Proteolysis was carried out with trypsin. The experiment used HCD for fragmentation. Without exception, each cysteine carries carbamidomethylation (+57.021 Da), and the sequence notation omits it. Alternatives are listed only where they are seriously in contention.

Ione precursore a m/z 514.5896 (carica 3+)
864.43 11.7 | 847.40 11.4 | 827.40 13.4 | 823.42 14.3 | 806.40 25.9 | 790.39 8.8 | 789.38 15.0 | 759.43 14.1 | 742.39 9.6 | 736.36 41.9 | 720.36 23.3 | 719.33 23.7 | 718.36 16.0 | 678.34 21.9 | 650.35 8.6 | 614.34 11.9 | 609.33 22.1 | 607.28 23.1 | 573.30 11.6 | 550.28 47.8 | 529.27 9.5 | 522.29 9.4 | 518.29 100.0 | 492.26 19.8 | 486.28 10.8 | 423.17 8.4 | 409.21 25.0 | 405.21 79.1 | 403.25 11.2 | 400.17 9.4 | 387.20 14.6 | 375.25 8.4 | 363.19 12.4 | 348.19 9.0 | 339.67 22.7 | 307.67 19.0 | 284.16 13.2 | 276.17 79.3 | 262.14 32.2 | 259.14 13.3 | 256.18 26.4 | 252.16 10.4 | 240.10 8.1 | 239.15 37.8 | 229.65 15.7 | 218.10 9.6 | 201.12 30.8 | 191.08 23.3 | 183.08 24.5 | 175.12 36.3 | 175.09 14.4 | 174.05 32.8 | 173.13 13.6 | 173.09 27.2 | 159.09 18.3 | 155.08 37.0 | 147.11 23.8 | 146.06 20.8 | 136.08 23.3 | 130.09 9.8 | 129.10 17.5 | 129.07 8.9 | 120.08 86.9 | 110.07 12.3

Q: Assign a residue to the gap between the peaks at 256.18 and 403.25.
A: Subtraction gives 147.07, which matches the residue mass of phenylalanine (F) (147.07).

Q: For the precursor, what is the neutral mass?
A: The m/z less the proton mass (1.00728), all multiplied by 3, is 1540.747 Da.

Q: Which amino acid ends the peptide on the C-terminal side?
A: R (arginine).

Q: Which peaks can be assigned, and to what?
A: 175.12 (y1); 276.17 (y2); 405.21 (y3); 518.29 (y4); 736.36 (y5); 864.43 (y6); 256.18 (b2); 403.25 (b3); 550.28 (b4); 678.34 (b5); 339.67 (b5++); 806.40 (b6); 259.14 (y2-NH3); 387.20 (y3-H2O); 718.36 (y5-H2O); 719.33 (y5-NH3); 847.40 (y6-NH3); 239.15 (b2-NH3); 120.08 (b2-NH3++); 486.28 (b4-CH4SO); 614.34 (b5-CH4SO); 742.39 (b6-CH4SO); 789.38 (b6-NH3); 375.25 (a3); 650.35 (a5); 423.17 (int. FM[+15.9949]Q); 159.09 (imm(W))

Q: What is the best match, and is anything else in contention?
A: VRFM[+15.9949]QQW[+31.9898]LETR
Confidence in the match: 90%

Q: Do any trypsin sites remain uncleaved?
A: 1 missed, following R2.